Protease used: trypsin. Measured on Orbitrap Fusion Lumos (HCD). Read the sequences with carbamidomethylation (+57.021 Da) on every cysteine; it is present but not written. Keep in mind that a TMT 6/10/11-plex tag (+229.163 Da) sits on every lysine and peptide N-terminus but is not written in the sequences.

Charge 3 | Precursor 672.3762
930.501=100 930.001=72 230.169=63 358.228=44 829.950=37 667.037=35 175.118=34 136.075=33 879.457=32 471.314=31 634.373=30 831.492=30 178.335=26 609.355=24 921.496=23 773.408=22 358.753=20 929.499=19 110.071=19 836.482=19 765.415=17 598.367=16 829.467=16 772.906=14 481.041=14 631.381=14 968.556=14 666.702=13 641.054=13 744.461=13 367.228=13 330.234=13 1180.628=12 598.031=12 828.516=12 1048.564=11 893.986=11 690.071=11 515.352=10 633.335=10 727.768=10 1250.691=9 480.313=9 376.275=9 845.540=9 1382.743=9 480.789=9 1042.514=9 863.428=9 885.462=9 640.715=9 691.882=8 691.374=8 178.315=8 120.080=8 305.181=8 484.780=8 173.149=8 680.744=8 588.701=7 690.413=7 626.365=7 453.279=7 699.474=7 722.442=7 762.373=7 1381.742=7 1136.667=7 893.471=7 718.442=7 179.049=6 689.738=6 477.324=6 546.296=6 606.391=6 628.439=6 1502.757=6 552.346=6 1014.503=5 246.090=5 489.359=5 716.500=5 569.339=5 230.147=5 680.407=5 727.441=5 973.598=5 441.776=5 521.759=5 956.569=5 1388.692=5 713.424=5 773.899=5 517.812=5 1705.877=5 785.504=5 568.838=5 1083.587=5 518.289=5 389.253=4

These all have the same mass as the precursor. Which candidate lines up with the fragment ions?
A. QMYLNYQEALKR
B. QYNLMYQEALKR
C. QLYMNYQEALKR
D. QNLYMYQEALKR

(C)

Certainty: 99%
Identified fragments: 175.118: y1; 716.500: y4; 358.753: y4++; 845.540: y5; 973.598: y6; 1136.667: y7; 568.838: y7++; 1250.691: y8; 1381.742: y9; 691.374: y9++; 772.906: y10++; 358.228: b1; 471.314: b2; 634.373: b3; 765.415: b4; 879.457: b5; 1042.514: b6; 515.352: y2-NH3; 628.439: y3-NH3; 699.474: y4-NH3; 828.516: y5-NH3; 956.569: y6-NH3; 330.234: a1; 666.702: precursor-NH3+++; 136.075: imm(Y); 230.169: tag ion; 569.339: y7++ iso1; 691.882: y9++ iso1; 773.408: y10++ iso1; 1382.743: y9 iso1
Probable co-eluting peptide: HLEINPDHSIIETLR [z=3] - 389.253: y3; 480.313: b2; 518.289: y4; 609.355: b3; 631.381: y5; 722.442: b4; 744.461: y6; 831.492: y7; 836.482: b5; 968.556: y8; 1048.564: b7; 1180.628: y10